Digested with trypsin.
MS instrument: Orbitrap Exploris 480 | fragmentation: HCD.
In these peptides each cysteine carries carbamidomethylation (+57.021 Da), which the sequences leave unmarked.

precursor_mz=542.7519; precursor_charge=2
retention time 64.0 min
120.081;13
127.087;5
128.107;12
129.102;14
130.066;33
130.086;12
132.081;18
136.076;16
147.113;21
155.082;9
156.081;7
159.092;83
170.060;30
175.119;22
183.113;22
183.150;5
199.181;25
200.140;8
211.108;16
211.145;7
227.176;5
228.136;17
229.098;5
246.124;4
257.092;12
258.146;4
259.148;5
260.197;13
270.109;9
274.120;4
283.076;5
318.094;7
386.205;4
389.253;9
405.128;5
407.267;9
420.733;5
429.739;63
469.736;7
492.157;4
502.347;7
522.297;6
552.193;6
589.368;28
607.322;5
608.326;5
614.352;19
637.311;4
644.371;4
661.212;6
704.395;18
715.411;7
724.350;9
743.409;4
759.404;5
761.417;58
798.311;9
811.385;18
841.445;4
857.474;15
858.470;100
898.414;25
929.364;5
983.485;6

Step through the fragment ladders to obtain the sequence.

With a charge of 2+, the precursor at m/z 542.7519 amounts to 1083.489 Da as a neutral molecule.

y ions in order from the C-terminus, measured from water plus a proton (19.018):
y1 147.113: +128.095 = K
y2 260.197: +113.084 = L/I
y3 407.267: +147.070 = F
y4 522.297: +115.030 = D
y5 637.311: +115.014 = D
y6 724.350: +87.039 = S
y7 811.385: +87.035 = S
y8 898.414: +87.029 = S
MH+ minus the last y ion: 186.08 = W

The peptide that matches is WSSSDDFIK, with a calculated mass of 1083.487 Da. Caveat: nothing in these steps tells L from I.

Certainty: 99%
Peak identities:
120.081	Imm-F
129.102	y1-H2O+
130.086	y1-NH3+
147.113	y1+
159.092	Imm-W
246.124	a2+
260.197	y2+
274.120	b2+
318.094	int(SDD)
405.128	int(SSDD)
407.267	y3+
522.297	y4+
637.311	y5+
724.350	y6+
811.385	y7+
898.414	y8+
Probably mixed in: LNPGDSLTLR, 2+, precursor 543.30. Ions: y1+ 175.119, b2+ 228.136, y3+ 389.253, y5+ 589.368, y6+ 704.395, y7+ 761.417, y8+ 858.470